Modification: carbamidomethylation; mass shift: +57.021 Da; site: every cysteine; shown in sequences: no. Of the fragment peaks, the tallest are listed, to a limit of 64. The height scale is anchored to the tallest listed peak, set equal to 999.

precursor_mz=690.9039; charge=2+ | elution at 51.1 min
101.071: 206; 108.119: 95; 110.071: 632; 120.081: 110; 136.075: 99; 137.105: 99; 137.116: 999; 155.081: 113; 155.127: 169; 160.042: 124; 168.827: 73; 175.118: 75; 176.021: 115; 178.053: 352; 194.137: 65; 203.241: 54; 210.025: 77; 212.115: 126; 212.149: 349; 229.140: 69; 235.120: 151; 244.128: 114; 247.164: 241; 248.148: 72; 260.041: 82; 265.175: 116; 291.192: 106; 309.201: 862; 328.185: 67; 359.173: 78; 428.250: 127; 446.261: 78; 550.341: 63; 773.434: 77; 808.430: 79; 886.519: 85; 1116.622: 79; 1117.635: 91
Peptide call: K[+8.0142]QMVIDVLHPGK[+8.0142]
Chance of being right: 99%
Mods: a heavy SILAC label on K1 and a heavy SILAC label on K12; Theoretical neutral mass: 1379.7930 Da; Precursor error: +0.2 ppm; Intensity explained: 71%; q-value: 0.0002; Source protein: Small ribosomal subunit protein eS24 (RPS24, P62847); Protein positions: 21-32; Neutral mass: 1379.793 Da
Identified fragments: 101.07: imm Q; 110.07: imm H; 137.12: y1-H2O; 155.08: internal PG; 155.13: y1; 194.14: y2-H2O; 212.15: y2; 235.12: internal HP; 247.16: b2-H2O; 248.15: b2-NH3; 265.18: b2; 291.19: y3-H2O; 309.20: y3; 328.19: internal VID; 359.17: internal QMV; 428.25: y4-H2O; 446.26: y4; 773.43: y7; 886.52: y8; 1116.62: y10

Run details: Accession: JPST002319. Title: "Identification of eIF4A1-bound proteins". Species sampled: Homo sapiens. Sample conditions: strain: HEK293; material: cells; extract: streptavidin pulldown; silac mix: light naive cells vs heavy SBP-tagged eIF4A1-expressing cells. Peptides were generated by digestion with trypsin. What were the spectra measured on? Q Exactive.